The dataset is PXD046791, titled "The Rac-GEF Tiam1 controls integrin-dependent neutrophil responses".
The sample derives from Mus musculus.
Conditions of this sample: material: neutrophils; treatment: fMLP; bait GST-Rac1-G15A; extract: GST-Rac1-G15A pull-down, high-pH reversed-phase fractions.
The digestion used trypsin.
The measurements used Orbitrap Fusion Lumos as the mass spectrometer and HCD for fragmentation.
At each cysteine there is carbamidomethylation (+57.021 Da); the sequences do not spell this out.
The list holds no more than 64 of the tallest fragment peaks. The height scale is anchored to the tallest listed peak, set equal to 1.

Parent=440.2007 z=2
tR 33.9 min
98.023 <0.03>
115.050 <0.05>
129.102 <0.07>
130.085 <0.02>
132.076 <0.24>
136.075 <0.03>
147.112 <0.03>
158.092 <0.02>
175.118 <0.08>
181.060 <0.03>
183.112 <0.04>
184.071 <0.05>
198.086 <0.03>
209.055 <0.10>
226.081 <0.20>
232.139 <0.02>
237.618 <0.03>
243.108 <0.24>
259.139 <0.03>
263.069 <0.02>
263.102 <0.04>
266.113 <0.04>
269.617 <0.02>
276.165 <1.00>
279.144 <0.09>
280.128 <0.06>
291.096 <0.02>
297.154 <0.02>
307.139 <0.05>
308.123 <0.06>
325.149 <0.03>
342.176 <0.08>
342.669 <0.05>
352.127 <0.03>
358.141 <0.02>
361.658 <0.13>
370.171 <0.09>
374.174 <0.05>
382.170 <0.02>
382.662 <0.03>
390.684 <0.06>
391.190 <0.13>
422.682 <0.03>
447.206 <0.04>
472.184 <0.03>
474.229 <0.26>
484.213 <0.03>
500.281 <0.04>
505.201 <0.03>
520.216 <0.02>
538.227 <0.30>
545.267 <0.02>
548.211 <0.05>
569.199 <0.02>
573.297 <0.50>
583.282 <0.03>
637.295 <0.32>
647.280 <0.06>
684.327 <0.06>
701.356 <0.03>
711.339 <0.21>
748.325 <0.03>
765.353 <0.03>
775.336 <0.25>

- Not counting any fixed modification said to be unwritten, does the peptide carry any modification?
  Yes. On the peptide: oxidation on M4.

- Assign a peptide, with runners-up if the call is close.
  {"NQVM[Oxidation]DTR": "confident"}

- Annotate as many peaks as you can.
  158.092 is y1-NH3, 175.118 is y1, 226.081 is b2-NH3, 237.618 is y4-CH4SO(2+), 243.108 is b2, 259.139 is y2-NH3, 263.069 is int M[Oxidation]D, 269.617 is y4(2+), 276.165 is y2, 325.149 is b3-NH3, 342.176 is b3, 391.190 is y3, 472.184 is b4-NH3, 474.229 is y4-CH4SO, 520.216 is y4-H2O, 538.227 is y4, 573.297 is y5-CH4SO, 637.295 is y5, 701.356 is y6-CH4SO, 748.325 is y6-NH3, 765.353 is y6

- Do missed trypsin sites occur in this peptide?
  It has none.

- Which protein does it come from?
  Glutathione S-transferase Mu 3 (Gstm3, P19639), residues 102 to 108; number of other genes with the same peptide: 1.

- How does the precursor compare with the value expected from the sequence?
  The error is -5.4 ppm, given a calculated m/z of 440.2031.

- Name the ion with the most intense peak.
  m/z 276.165 = y2; the last 2 residues (TR), charge 1+.